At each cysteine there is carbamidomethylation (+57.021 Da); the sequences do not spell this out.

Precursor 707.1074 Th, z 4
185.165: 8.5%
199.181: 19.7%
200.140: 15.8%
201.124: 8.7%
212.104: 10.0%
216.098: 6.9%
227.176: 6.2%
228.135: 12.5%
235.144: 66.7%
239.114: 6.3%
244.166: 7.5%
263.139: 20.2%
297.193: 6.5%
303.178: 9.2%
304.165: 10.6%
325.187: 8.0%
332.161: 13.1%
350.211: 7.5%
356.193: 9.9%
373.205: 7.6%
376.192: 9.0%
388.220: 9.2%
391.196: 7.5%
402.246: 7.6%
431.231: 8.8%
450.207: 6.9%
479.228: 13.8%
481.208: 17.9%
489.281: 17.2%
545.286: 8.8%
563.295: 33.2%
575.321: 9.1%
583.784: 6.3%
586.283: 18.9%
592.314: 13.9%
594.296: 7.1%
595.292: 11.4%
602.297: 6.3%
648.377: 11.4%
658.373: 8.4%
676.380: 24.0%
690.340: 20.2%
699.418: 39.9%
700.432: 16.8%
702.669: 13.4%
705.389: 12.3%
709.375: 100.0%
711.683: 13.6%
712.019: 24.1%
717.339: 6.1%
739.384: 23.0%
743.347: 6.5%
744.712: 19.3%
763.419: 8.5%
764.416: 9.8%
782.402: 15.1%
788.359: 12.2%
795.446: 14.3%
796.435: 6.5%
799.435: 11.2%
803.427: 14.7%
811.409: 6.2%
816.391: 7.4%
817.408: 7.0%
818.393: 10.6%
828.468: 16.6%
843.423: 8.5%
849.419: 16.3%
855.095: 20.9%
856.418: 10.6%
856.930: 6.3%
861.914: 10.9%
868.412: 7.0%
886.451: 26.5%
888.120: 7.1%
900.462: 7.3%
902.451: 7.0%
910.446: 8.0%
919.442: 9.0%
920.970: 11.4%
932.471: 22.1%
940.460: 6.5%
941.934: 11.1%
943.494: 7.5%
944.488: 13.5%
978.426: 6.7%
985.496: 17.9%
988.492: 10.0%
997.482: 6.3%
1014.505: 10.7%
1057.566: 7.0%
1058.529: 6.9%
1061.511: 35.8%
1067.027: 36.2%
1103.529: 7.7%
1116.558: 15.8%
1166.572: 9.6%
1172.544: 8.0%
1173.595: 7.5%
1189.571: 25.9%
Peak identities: a2 at 235.144, y6 at 699.418, y17(2+) at 1067.027, y17(3+) 13C at 712.019, y20(3+) at 855.095, b2 at 263.139, y18(3+) at 744.712, y16(2+) at 985.496, b3 at 481.208, y4 at 489.281, y7 at 828.468, y18(2+) at 1116.558, y19(3+) at 782.402, y17(3+) at 711.683, y15(2+) at 920.970, y13(2+) at 799.435, b6 at 856.418, y3 at 376.192, internal VW[Dioxidation]L at 431.231, y9 at 1103.529, y6(2+) at 350.211, y8 at 943.494, b4 at 594.296, y21(3+) at 888.120, b19(3+) at 817.408, y17-17(2+) at 1058.529, internal PLKCDE at 743.347, y14(2+) at 856.930
Suggested sequence: YVW[Dioxidation]LVYEQDRPLKCDEPILSNR 0.90
Elemental formula: C126H193N33O39S; Theoretical neutral mass: 2824.3854 Da; Precursor error: +5.3 ppm; Bond coverage: 15 of 21; From protein: Phosphatidylethanolamine-binding protein 1 (PEBP1, P30086); Protein positions: 120-141; Taxon: Homo sapiens; Neutral mass: 2824.400 Da

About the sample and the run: The biological material was derived from Homo sapiens. The sample: health: colorectal cancer. The proteins were cleaved with trypsin. Data were collected with HCD fragmentation on Q Exactive.